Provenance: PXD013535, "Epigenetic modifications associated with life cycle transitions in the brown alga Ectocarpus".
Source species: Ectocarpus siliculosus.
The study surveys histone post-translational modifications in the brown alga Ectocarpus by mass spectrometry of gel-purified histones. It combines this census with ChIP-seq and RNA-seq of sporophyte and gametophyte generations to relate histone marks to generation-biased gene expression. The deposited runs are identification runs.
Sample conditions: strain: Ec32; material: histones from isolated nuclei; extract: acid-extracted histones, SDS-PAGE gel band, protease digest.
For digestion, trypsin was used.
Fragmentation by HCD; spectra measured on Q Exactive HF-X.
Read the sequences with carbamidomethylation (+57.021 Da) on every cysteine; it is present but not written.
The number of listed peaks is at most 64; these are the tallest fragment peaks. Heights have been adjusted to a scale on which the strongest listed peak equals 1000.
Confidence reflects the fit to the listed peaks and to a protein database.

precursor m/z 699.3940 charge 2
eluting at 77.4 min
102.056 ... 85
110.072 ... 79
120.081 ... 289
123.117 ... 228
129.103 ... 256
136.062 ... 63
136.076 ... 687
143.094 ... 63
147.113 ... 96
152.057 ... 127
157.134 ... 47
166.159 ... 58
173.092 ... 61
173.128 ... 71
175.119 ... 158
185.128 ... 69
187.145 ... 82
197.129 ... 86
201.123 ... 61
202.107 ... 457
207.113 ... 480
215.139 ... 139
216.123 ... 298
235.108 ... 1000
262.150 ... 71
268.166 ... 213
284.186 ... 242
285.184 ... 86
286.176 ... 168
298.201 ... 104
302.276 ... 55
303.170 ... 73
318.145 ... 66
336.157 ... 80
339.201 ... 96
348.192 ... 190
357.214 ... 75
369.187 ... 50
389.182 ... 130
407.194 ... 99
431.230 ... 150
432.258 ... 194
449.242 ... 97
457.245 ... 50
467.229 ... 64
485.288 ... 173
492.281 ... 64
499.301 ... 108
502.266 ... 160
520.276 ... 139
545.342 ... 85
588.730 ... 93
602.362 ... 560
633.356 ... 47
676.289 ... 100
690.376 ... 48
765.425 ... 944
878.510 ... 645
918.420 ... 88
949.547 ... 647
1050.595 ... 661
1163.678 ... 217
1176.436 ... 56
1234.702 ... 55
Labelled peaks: 175.119 y1, 262.150 y2, 432.258 y4, 545.342 y5, 602.362 y6, 765.425 y7, 878.510 y8, 949.547 y9, 1050.595 y10, 1163.678 y11, 235.108 b2, 348.192 b3, 449.242 b4, 520.276 b5, 633.356 b6, 431.230 b4-H2O, 502.266 b5-H2O, 207.113 a2, 492.281 a5, 157.134 AL-CO internal, 173.092 TA internal, 173.128 LS-CO internal, 185.128 AL internal, 187.145 LT-CO internal, 197.129 LT-H2O internal, 201.123 LS internal, 215.139 LT internal, 268.166 ALT-H2O internal, 286.176 ALT internal, 357.214 ALTA internal, 136.076 imm Y
Proposed sequence: YALTAIYGIGLSR (secure, 99%)
Theoretical neutral mass: 1396.7715 Da | Precursor error: +1.4 ppm | Matched intensity: 67% | Bonds covered: 10 of 12 | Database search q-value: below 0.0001 | Protein match: Small ribosomal subunit protein uS13c (rps13, D1J733) | Residues: 17-29 | Organism: Ectocarpus siliculosus | Precursor neutral mass: 1396.773 Da